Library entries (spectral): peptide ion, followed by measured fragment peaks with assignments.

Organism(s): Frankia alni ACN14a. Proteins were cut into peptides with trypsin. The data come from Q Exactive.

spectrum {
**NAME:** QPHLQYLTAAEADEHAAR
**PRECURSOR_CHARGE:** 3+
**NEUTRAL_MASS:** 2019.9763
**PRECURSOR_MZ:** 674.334
# mz | Intensity | Ion
157.13 | 2095 | 
173.09 | 1609 | int TA
173.13 | 1888 | 
175.12 | 6339 | y1
185.13 | 1708 | 
195.09 | 1608 | 
201.12 | 1623 | 
244.16 | 2261 | 
274.19 | 1687 | 
317.19 | 1774 | y3
385.18 | 1526 | y7^2
454.25 | 2817 | y4
471.26 | 10000 | 
473.25 | 2266 | 
583.29 | 4102 | y5
587.30 | 3593 | b5-NH3
641.29 | 1558 | 
653.81 | 1741 | 
666.34 | 1526 | 
689.33 | 2670 | 
698.32 | 4290 | y6
738.86 | 1439 | 
739.36 | 1527 | 
749.36 | 1725 | b6-H2O
750.36 | 3774 | b6-NH3
769.36 | 6388 | y7
802.89 | 1610 | 
803.40 | 2351 | 
834.41 | 1541 | 
849.40 | 2151 | 
863.45 | 1712 | b7-NH3
898.40 | 5531 | y8
946.48 | 2580 | 
964.44 | 1817 | 
969.44 | 5086 | y9
1040.48 | 2854 | y10
1141.53 | 3125 | y11
1154.67 | 1865 | 
1164.53 | 1822 | 
1235.58 | 1878 | 
}
Reliability: confident

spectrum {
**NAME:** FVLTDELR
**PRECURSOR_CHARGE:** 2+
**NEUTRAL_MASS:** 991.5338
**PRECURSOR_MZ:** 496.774
# mz | Intensity | Ion
70.07 | 612 | 
72.08 | 2546 | imm(V)
84.08 | 259 | 
86.10 | 3237 | imm(L/I)
110.07 | 622 | 
112.09 | 172 | imm(R-NH3)
120.08 | 9800 | imm(F)
129.10 | 308 | 
133.06 | 192 | 
136.08 | 417 | 
143.12 | 234 | 
158.09 | 316 | y1-NH3
171.11 | 163 | 
175.12 | 1554 | y1
185.16 | 383 | int VL-CO
187.14 | 315 | int LT-CO
199.18 | 190 | 
213.16 | 179 | int VL
215.14 | 375 | int LT
215.60 | 159 | 
219.15 | 10000 | a2
245.08 | 169 | int DE
247.14 | 3210 | b2
271.18 | 355 | y2-NH3
272.17 | 356 | 
288.20 | 1675 | y2
345.23 | 246 | 
345.69 | 174 | 
346.13 | 192 | int TDE
364.70 | 202 | y6-H2O^2
417.25 | 1451 | y3
459.21 | 319 | 
527.28 | 177 | 
532.27 | 1051 | y4
630.34 | 183 | 
633.32 | 3474 | y5
728.39 | 547 | y6-H2O
729.38 | 427 | y6-NH3
746.40 | 8066 | y6
845.47 | 686 | y7
}
Reliability: confident

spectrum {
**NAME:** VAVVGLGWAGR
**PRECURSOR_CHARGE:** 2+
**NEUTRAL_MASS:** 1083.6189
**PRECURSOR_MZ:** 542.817
# mz | Intensity | Ion
84.08 | 1366 | 
86.10 | 10000 | imm(L/I)
102.06 | 941 | 
110.07 | 1866 | 
120.08 | 2430 | 
129.10 | 2563 | 
136.08 | 1476 | 
143.12 | 2869 | a2
171.11 | 7588 | b2
171.15 | 2233 | int VV-CO
173.09 | 2510 | 
175.12 | 3364 | y1
183.15 | 1613 | 
185.16 | 5693 | 
199.14 | 1133 | int VV
199.18 | 835 | 
213.16 | 2947 | 
219.15 | 793 | 
225.16 | 1740 | 
245.08 | 890 | 
270.18 | 8599 | b3
284.20 | 1005 | 
347.69 | 956 | 
355.27 | 1697 | 
369.25 | 845 | b4
383.26 | 1409 | 
417.22 | 2137 | 
488.26 | 2408 | 
489.26 | 2539 | y4
546.28 | 3867 | y5
601.34 | 3186 | 
602.35 | 4158 | 
659.36 | 1514 | y6
700.41 | 2194 | 
701.41 | 3677 | 
716.38 | 8818 | y7
815.45 | 4702 | y8
870.52 | 1326 | 
871.52 | 5293 | 
914.52 | 1475 | y9
}
Reliability: confident

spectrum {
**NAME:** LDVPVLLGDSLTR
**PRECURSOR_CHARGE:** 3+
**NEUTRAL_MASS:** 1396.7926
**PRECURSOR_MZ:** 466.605
# mz | Intensity | Ion
102.06 | 596 | 
120.08 | 2861 | 
129.10 | 667 | 
130.07 | 646 | 
136.08 | 695 | 
143.12 | 603 | int LG-CO
169.13 | 2908 | int VP-CO
171.11 | 615 | int LG
175.12 | 3635 | y1
197.13 | 4236 | int VP
199.18 | 799 | int LL-CO
201.12 | 950 | a2
215.14 | 1050 | int LT
227.18 | 634 | int LL
229.12 | 1102 | b2
259.14 | 721 | y2-NH3
276.17 | 986 | y2
288.20 | 839 | 
310.21 | 2278 | int PVL
328.19 | 1037 | b3
342.21 | 955 | 
361.02 | 733 | 
363.03 | 1886 | 
379.23 | 833 | 
389.25 | 840 | y3
401.29 | 1033 | 
425.24 | 2432 | b4
433.09 | 1404 | 
450.24 | 753 | 
476.28 | 4897 | y4
496.31 | 757 | a5
524.31 | 2373 | b5
538.33 | 1816 | 
548.36 | 1196 | 
591.31 | 1920 | y5
630.32 | 772 | y6-H2O
637.39 | 1108 | b6
648.33 | 10000 | y6
761.42 | 3000 | y7
874.50 | 692 | y8
}
Reliability: confident

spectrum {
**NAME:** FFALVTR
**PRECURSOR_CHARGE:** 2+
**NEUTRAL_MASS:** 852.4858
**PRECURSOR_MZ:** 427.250
# mz | Intensity | Ion
70.07 | 680 | 
72.08 | 854 | imm(V)
84.08 | 119 | 
86.10 | 1056 | imm(L/I)
115.09 | 106 | 
120.08 | 10000 | imm(F)
129.10 | 267 | 
130.07 | 154 | 
130.09 | 128 | 
147.11 | 152 | 
157.13 | 297 | int AL-CO
158.09 | 242 | y1-NH3
175.12 | 992 | y1
183.15 | 132 | 
185.13 | 411 | int AL
185.17 | 149 | 
191.12 | 157 | int FA-CO
201.12 | 219 | int VT
213.09 | 140 | 
217.10 | 235 | 
219.11 | 208 | int FA
259.14 | 530 | y2-NH3
267.15 | 3752 | a2
272.17 | 420 | 
276.17 | 260 | y2
284.20 | 125 | int ALV
295.14 | 1026 | b2
332.20 | 114 | int FAL
358.21 | 199 | y3-NH3
364.17 | 101 | 
366.18 | 334 | b3
375.24 | 896 | y3
409.21 | 139 | 
456.29 | 102 | 
472.25 | 149 | 
488.32 | 1473 | y4
542.33 | 105 | y5-NH3
543.28 | 236 | 
559.36 | 5054 | y5
706.42 | 485 | y6
}
Reliability: confident